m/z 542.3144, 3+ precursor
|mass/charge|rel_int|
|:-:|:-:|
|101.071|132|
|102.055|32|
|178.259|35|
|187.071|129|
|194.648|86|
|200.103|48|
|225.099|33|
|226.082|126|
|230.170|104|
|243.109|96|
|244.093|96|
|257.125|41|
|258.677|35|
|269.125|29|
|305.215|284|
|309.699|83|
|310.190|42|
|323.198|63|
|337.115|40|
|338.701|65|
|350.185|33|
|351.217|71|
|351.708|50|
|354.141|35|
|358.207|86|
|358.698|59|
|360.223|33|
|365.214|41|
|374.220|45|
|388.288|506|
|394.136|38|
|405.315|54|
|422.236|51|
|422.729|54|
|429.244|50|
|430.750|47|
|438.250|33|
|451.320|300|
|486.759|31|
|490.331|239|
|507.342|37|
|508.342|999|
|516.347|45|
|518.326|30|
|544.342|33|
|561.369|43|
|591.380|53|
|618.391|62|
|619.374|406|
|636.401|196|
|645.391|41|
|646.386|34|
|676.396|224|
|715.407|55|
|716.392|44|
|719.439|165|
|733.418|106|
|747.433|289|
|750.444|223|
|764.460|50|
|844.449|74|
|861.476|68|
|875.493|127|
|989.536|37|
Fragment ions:
451.320	y1
508.342	y2
636.401	y3
750.444	y4
490.331	b2
619.374	b3
310.190	b3^2
676.396	b4
338.701	b4^2
747.433	b5
374.220	b5^2
875.493	b6
438.250	b6^2
989.536	b7
618.391	y3-18
733.418	y4-17
861.476	y5-17
365.214	b5-18^2
429.244	b6-18^2
486.759	b7-17^2
405.315	a1
591.380	a3
719.439	a5
187.071	int GE
200.103	int AQ
226.082	int GEG-18
243.109	int QN
244.093	int GEG
257.125	int GAQ
101.071	imm. Q
102.055	imm. E
305.215	whole tag
Likeliest peptide: K[+304.2071]GEGAQNQGK[+304.2071] (95%)
Modifications: a TMTpro tag on K1 and a TMTpro tag on K10
Mass error: +1.5 ppm
Share of listed intensity explained: 70%
Cleavages seen: 8 of 9
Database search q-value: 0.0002
Observed mass: 1623.921 Da
Residues whose order the peaks leave open: K1-G2

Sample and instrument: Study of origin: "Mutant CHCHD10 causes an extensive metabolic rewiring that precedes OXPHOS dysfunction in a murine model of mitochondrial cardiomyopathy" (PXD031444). Sample source (organism): Mus musculus. Recorded for this sample: material: heart. Digest: trypsin. How were the spectra acquired? On Orbitrap Fusion Lumos, using HCD.